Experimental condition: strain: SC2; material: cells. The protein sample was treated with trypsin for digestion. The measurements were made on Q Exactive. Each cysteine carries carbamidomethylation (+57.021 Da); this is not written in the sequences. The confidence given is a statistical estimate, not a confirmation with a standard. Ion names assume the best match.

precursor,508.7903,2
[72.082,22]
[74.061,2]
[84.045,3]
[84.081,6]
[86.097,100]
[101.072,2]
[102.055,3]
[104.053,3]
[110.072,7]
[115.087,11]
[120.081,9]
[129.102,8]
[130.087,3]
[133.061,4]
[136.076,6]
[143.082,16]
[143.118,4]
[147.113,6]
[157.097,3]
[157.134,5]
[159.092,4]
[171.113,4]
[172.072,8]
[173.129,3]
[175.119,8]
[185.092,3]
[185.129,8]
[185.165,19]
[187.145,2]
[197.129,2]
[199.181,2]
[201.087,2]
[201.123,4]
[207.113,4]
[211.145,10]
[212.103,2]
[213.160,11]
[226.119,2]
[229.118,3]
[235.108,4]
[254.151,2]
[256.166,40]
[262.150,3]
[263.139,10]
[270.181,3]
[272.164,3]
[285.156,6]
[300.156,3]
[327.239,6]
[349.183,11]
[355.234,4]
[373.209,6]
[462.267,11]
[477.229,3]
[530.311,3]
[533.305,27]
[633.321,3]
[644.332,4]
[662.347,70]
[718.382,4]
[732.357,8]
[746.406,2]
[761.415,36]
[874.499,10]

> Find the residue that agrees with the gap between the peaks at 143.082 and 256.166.
Gap of 113.084 observed, consistent with residue mass 113.084 for leucine or isoleucine (L/I).

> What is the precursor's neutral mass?
Mass (neutral) 1015.566 Da, computed as (m/z − 1.00728) × 2.

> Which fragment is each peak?
175.12 [y1 +R], 262.15 [y2 +S], 349.18 [y3 +S], 462.27 [y4 +L], 533.31 [y5 +A], 761.42 [y7 +ID], 874.50 [y8 +L], 143.08 [b2 +AA], 256.17 [b3 +L], 115.09 [a2], 157.13 [int AL-CO], 173.13 [int LS-CO], 185.13 [int AL], 201.12 [int LS], 229.12 [int ID], 300.16 [int IDA], 86.10 [L/I immonium]

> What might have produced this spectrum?
* AALIDALSSR	0.99

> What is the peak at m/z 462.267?
At m/z 462.267: y4, corresponding to the last 4 residues (LSSR), charge 1+.

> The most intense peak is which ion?
The ion at m/z 86.097 is L/I immonium, corresponding to the immonium ion of leucine or isoleucine.

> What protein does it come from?
Bifunctional adenosylcobalamin biosynthesis protein (cobU, A0ABX6EH64, Methylocystis rosea), residues 107 to 116.

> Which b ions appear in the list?
b2 and b3.